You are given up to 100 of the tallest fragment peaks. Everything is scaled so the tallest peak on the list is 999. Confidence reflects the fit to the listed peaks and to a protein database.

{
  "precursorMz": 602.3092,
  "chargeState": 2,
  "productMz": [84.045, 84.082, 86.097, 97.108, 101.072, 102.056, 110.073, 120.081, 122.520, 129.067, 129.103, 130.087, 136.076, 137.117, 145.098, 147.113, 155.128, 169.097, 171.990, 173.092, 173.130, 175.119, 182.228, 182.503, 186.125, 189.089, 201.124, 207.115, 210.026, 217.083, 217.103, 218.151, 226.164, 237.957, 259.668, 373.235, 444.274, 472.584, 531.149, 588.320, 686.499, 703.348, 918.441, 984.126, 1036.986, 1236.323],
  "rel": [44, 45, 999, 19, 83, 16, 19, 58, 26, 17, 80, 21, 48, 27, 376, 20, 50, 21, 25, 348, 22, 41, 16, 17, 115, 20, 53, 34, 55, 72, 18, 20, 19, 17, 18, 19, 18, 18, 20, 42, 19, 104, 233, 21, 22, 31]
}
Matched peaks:
* 155.128 = y1+ +K(+8.01)
* 226.164 = y2+ +A
* 373.235 = y3+ +F
* 444.274 = y4+ +A
* 588.320 = y6+ +GS
* 703.348 = y7+ +D
* 918.441 = y9+ +SQ
* 173.092 = b2+ +TA
* 137.117 = y1-H2O+
* 145.098 = a2+
* 173.130 = int. IS-CO
* 201.124 = int. IS
* 84.045 = imm. Q-NH3
* 86.097 = imm. L/I
* 101.072 = imm. Q
* 120.081 = imm. F
ID: TAISQDGSAFAK(+8.01) (99%)
PTMs: a heavy SILAC label on K12 | Chemical formula: C45[13C]6H82N12[15N]2O19 | Calculated monoisotopic mass: 1202.6023 Da | Precursor error: +1.3 ppm | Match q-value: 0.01 | Precursor neutral mass: 1202.604 Da | Order taken from the database: T1-A2, S4-Q5, G7-S8

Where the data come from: Digest: trypsin. Mass spectrometer used: Q Exactive Plus. Fragments with a clear isotope pattern were recalculated as singly charged ions.